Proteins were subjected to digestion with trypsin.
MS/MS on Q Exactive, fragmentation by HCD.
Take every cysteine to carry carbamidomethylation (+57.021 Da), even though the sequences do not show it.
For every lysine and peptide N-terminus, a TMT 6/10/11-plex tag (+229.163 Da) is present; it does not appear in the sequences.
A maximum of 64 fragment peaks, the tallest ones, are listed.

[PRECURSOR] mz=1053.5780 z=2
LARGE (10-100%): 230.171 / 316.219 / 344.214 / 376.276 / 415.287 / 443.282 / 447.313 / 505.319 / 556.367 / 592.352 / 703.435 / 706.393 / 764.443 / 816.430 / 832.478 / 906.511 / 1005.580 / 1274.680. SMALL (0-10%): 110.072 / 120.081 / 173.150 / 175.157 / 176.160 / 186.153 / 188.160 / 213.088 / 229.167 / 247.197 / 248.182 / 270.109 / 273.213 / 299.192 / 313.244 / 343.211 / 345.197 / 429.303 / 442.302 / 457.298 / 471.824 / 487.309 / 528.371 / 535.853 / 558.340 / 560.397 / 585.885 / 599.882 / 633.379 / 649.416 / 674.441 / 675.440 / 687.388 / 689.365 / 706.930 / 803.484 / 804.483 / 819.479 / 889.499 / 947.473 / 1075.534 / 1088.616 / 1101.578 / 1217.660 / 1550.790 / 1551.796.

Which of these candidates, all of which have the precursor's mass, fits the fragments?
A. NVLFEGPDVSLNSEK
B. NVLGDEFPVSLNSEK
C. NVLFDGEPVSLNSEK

A. Number of matched b and y ions: 17 for A, 12 for B and 13 for C.

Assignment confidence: firm, 99%
Interpreted peaks: 344.214 is b(1), 230.171 is whole tag, 443.282 is b(2), 556.367 is b(3), 376.276 is y(1), 415.287 is a(2), 703.435 is b(4), 832.478 is b(5), 316.219 is a(1), 592.352 is y(3), 906.511 is y(6), 1005.580 is y(7), 505.319 is y(2), 706.393 is y(4), 1274.680 is y(10), 889.499 is b(6), 675.440 is a(4), 528.371 is a(3), 804.483 is a(5), 819.479 is y(5), 1101.578 is b(8), 1217.660 is y(9), 689.365 is y(4)-NH3, 1551.796 is y(12) 13C, 213.088 is PD internal, 120.081 is immonium F, 1550.790 is y(12), 270.109 is GPD internal, 487.309 is y(2)-H2O